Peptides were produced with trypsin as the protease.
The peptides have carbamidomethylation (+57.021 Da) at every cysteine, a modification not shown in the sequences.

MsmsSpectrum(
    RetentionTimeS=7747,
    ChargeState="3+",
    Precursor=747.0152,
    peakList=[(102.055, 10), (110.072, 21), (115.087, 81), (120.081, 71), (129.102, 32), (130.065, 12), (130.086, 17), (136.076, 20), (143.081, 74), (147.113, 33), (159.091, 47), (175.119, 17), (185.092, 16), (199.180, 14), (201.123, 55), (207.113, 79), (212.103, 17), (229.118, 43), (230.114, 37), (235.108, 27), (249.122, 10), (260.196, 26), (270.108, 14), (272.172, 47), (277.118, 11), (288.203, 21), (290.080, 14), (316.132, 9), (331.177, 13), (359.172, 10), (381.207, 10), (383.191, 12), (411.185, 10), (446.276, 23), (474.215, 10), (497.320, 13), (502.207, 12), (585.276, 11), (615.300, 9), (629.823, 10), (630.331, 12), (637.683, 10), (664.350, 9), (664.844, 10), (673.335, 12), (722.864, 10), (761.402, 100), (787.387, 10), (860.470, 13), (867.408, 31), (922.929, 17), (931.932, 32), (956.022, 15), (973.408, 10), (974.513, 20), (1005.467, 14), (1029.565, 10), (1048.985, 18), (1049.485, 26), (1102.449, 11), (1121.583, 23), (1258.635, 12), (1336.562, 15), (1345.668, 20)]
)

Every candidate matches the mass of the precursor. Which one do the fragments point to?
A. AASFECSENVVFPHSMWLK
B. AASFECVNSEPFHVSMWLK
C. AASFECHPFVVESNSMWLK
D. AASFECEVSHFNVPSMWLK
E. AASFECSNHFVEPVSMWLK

The answer is D.

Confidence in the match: almost certain
Peak assignments: 147.11 -> y(1), 260.20 -> y(2), 446.28 -> y(3), 664.35 -> y(5), 761.40 -> y(6), 381.21 -> y(6)^2, 860.47 -> y(7), 974.51 -> y(8), 1121.58 -> y(9), 1258.64 -> y(10), 629.82 -> y(10)^2, 1345.67 -> y(11), 673.34 -> y(11)^2, 722.86 -> y(12)^2, 787.39 -> y(13)^2, 867.41 -> y(14)^2, 931.93 -> y(15)^2, 1005.47 -> y(16)^2, 1048.99 -> y(17)^2, 143.08 -> b(2), 230.11 -> b(3), 129.10 -> y(1)-18, 130.09 -> y(1)-17, 922.93 -> y(15)-18^2, 212.10 -> b(3)-18, 359.17 -> b(4)-18, 115.09 -> a(2), 185.09 -> internal-PS, 201.12 -> internal-EV-28, 207.11 -> internal-SF-28, 229.12 -> internal-EV, 235.11 -> internal-SF, 249.12 -> internal-FE-28, 277.12 -> internal-FE, 290.08 -> internal-EC, 316.13 -> internal-PSM, 615.30 -> internal-PSMWL, 102.06 -> immonium E, 110.07 -> immonium H, 120.08 -> immonium F, 159.09 -> immonium W, 630.33 -> y(10)^2 13C, 1049.49 -> y(17)^2 13C